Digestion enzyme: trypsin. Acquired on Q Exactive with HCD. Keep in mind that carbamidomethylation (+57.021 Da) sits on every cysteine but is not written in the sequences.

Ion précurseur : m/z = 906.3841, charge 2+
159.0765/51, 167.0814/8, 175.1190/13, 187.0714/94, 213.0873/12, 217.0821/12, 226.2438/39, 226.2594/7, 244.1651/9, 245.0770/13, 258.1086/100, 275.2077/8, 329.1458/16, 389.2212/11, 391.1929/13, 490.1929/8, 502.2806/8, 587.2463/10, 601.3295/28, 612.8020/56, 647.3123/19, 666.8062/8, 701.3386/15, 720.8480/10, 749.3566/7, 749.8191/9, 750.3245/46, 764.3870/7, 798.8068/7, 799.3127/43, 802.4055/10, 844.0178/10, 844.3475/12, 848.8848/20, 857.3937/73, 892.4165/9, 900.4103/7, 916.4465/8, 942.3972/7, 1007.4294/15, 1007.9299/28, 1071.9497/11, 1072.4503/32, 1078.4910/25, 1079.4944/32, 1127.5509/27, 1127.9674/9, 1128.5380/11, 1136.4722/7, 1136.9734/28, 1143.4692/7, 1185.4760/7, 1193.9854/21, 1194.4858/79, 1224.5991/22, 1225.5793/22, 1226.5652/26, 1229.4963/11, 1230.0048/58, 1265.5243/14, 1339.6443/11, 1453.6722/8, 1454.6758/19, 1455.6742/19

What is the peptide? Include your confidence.
SEGFS[Phospho]PPNNSNPLSER (0.99)

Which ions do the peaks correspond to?
857.3937 -> prec-H3PO4++, 612.8020 -> y11++, 601.3295 -> y5+, 1127.5509 -> y10+, 1224.5991 -> y11+, 647.3123 -> y12-H3PO4++, 175.1190 -> y1+, 391.1929 -> y3+, 217.0821 -> b2+, 720.8480 -> y13-H3PO4++, 802.4055 -> y7+, 587.2463 -> b6-H3PO4+, 490.1929 -> b5-H3PO4+, 916.4465 -> y8+, 749.3566 -> y14-H3PO4++
Another precursor seems to contribute: DAAADEEDDDDVDLFGEETEEEKK, charge 3, m/z 905.37; its peaks: 187.0714 -> b2+, 258.1086 -> b3+, 275.2077 -> y2+, 329.1458 -> b4+, 1078.4910 -> y9+, 1453.6722 -> y12+